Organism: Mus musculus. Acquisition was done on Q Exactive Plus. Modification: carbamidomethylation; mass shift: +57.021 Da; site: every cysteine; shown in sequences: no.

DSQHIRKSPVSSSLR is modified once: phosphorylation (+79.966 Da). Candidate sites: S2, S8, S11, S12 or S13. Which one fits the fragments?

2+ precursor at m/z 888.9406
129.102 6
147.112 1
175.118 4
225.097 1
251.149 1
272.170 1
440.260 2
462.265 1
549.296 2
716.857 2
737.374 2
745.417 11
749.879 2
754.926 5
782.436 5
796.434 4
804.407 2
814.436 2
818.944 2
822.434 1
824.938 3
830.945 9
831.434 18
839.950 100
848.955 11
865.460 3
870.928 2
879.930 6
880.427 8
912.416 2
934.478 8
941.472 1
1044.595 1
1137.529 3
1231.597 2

The location is S8: DSQHIRKS[Phospho]PVSSSLR. Judged by y(5)+ at 549.296 and y(7)+ at 745.417, the fit is to S8 and not to S11. Supporting ion data: y(4)+ at 462.265, y(5)+ at 549.296 and y(7)+ at 745.417. Fit: S8, not S12. Judged by y(4)+ at 462.265, y(5)+ at 549.296 and y(7)+ at 745.417, the fit is to S8 and not to S13.

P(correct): 0.99
Fragment matches:
mz,ion
175.118,y(1)+
462.265,y(4)+
549.296,y(5)+
745.417,y(7)+
912.416,y(8)+
865.460,b(7)+
814.436,y(8)-H3PO4+
782.436,y(14)-H3PO4++
934.478,b(8)-H3PO4+
839.950,precursor-H3PO4++
879.930,precursor-H2O++
880.427,precursor-NH3++
251.149,int HI